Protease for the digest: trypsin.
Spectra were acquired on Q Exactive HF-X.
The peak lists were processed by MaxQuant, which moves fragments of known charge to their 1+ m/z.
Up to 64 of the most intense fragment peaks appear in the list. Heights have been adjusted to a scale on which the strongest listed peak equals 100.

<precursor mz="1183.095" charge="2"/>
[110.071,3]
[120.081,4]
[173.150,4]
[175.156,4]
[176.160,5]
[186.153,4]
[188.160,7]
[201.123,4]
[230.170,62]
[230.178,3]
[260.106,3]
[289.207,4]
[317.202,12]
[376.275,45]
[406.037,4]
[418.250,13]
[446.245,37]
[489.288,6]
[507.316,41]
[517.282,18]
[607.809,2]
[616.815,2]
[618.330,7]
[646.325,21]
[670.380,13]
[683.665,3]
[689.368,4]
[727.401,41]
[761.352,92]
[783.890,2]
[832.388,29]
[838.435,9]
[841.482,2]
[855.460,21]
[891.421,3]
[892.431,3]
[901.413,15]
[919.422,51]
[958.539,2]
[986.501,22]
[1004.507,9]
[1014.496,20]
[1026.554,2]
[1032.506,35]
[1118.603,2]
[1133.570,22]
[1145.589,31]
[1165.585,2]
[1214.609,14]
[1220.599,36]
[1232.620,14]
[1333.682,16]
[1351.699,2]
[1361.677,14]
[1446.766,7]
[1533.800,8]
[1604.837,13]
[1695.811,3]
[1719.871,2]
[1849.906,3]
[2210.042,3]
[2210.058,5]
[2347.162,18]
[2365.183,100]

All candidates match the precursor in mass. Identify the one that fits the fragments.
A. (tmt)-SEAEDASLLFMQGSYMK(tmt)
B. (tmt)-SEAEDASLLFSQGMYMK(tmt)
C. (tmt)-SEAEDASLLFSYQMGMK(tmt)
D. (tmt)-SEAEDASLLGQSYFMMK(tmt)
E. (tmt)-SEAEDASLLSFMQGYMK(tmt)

The answer is E.

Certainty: confident
Ion assignments: 376.275 is y1+, 507.316 is y2+, 670.380 is y3+, 727.401 is y4+, 855.460 is y5+, 986.501 is y6+, 1133.570 is y7+, 1220.599 is y8+, 1333.682 is y9+, 1446.766 is y10+, 1533.800 is y11+, 1604.837 is y12+, 1719.871 is y13+, 317.202 is b1+, 446.245 is b2+, 517.282 is b3+, 646.325 is b4+, 761.352 is b5+, 832.388 is b6+, 919.422 is b7+, 1032.506 is b8+, 1145.589 is b9+, 1232.620 is b10+, 1695.811 is b14+, 838.435 is y5-NH3+, 901.413 is b7-H2O+, 1014.496 is b8-H2O+, 1214.609 is b10-H2O+, 1361.677 is b11-H2O+, 289.207 is a1+, 418.250 is a2+, 489.288 is a3+, 618.330 is a4+, 891.421 is a7+, 1004.507 is a8+, 2365.183 is precursor+, 201.123 is int SL, 260.106 is int MQ, 120.081 is immonium F, 230.170 is tag ion, 892.431 is a7+ isotope